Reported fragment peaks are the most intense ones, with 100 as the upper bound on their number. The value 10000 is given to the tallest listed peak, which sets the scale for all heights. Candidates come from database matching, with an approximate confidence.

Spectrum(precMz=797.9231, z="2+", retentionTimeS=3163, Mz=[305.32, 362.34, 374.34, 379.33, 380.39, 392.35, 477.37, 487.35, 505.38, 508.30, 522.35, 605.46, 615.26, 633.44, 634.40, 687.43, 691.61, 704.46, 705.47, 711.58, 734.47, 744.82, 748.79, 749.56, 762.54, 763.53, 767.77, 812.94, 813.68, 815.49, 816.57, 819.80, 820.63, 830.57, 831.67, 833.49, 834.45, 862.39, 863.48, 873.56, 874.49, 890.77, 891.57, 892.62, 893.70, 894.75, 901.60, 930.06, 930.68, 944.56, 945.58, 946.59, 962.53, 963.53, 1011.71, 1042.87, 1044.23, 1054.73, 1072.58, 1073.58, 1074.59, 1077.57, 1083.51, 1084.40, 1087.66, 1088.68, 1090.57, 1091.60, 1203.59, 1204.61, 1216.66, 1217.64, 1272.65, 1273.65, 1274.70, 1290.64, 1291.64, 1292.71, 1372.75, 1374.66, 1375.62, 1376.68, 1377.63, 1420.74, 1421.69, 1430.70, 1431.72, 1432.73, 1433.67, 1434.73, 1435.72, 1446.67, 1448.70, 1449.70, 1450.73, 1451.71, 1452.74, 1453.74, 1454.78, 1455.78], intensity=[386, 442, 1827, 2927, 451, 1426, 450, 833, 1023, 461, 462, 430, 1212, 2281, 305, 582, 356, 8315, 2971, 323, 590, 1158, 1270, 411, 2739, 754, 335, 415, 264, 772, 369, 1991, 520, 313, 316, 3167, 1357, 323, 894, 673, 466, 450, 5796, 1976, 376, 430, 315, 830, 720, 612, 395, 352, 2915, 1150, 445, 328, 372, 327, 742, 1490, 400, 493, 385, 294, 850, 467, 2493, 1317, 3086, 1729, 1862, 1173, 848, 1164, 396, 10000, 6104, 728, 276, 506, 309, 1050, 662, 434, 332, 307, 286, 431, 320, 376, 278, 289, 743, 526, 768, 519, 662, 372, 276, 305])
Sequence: (itraq8)-SLQEEPVEGFR
Conf.: firm, 99%
Modifications: an iTRAQ 8-plex tag on the N-terminus | Molecular formula: C63[13C]7H111N18[15N]O23 | Explained intensity: 58% | Order not fixed by the main ion series: P6-V7
Assignments: 305.32: y2-NH3, 362.34: y3-NH3, 379.33: y3, 380.39: y3 13C, 392.35: b1, 477.37: a2, 487.35: b2-H2O, 505.38: b2, 508.30: y4, 605.46: a3, 633.44: b3, 634.40: b3 13C, 687.43: y6-NH3, 704.46: y6, 705.47: y6 13C, 734.47: a4, 762.54: b4, 763.53: b4 13C, 815.49: y7-H2O, 816.57: y7-H2O 13C, 833.49: y7, 834.45: y7 13C, 873.56: b5-H2O, 891.57: b5, 892.62: b5 13C, 944.56: y8-H2O, 962.53: y8, 963.53: y8 13C, 1072.58: y9-H2O, 1073.58: y9-NH3, 1074.59: y9-NH3 13C, 1087.66: b7, 1088.68: b7 13C, 1090.57: y9, 1091.60: y9 13C, 1203.59: y10, 1204.61: y10 13C, 1216.66: b8, 1217.64: b8 13C, 1273.65: b9, 1274.70: b9 13C, 1420.74: b10, 1421.69: b10 13C

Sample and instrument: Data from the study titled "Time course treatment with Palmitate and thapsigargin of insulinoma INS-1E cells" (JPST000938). Taxon: Rattus rattus. Conditions of this sample: material: INS-1E insulinoma cells; strain: INS-1E. Proteins were cut into peptides with trypsin. Fragment spectra were generated by CID and measured on LTQ Orbitrap Velos. Fragment masses are of low resolution, good to about 0.5 m/z.